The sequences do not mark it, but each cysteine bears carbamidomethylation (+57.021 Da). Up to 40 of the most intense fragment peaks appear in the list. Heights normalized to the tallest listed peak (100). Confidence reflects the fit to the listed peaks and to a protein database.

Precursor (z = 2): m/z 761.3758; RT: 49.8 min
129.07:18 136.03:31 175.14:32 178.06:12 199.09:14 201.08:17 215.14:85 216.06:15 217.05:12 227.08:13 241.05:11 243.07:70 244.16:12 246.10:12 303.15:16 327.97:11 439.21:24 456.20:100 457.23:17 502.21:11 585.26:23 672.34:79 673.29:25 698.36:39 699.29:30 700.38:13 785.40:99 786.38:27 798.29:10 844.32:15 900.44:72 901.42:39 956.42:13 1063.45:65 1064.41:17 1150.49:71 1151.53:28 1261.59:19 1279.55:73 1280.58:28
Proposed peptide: LEESYDLSEPLAR, very high
Modified residues: none
Monoisotopic mass: 1520.7359 Da
Precursor mass error: +0.8 ppm
Share of listed intensity explained: 79%
Backbone bonds with an ion: 10 of 12
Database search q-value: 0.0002
Peak labels: y4 = 456.20 | y7 = 785.40 | a2 = 215.14 | y6 = 672.34 | y11 = 1279.55 | y8 = 900.44 | y10 = 1150.49 | b2 = 243.07 | y9 = 1063.45 | y8 isotope = 901.42 | y1 = 175.14 | imm. Y = 136.03 | y10 isotope = 1151.53 | y11 isotope = 1280.58 | y7 isotope = 786.38 | y6 isotope = 673.29 | y4-17 = 439.21 | y5 = 585.26 | y11-18 = 1261.59 | y9 isotope = 1064.41 | y4 isotope = 457.23 | y2 = 246.10

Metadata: Proteins were subjected to digestion with trypsin. The method of fragmentation was HCD. Low-resolution MS/MS; allow 0.5 m/z on fragment masses.